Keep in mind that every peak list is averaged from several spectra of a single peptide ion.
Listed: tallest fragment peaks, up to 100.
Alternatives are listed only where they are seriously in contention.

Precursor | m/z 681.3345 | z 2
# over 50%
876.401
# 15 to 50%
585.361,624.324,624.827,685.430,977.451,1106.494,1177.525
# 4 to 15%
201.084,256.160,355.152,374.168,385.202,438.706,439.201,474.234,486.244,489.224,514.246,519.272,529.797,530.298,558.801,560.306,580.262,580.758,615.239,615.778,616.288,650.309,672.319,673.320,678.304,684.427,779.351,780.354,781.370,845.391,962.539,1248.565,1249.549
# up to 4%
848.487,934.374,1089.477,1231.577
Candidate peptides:
1. IAAETPEMSSTPK 99%
PTMs: none; Elemental formula: C57H96N14O22S; Monoisotopic mass: 1360.6544 Da; Order not shown by the fragments: S9-K13
What each peak is: AE internal at 201.08, b3 at 256.16, b4 at 385.20, y8 2+ at 438.71, y8 2+ 13C at 439.20, b5 at 486.24, y9 2+ at 489.22, y5 at 519.27, y11-H2O 2+ at 580.26, y11-NH3 2+ at 580.76, y12-H2O 2+ at 615.78, y12-H2O 2+ 13C at 616.29, y6 at 650.31, precursor-H2O 2+ at 672.32, y7 at 779.35, y8 at 876.40, y9 at 977.45, y10-NH3 at 1089.48, y10 at 1106.49, y11 at 1177.53, y12 at 1248.57, y12 13C at 1249.55

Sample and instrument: The analysed material came from Zea mays. Precursor fragmentation: CID.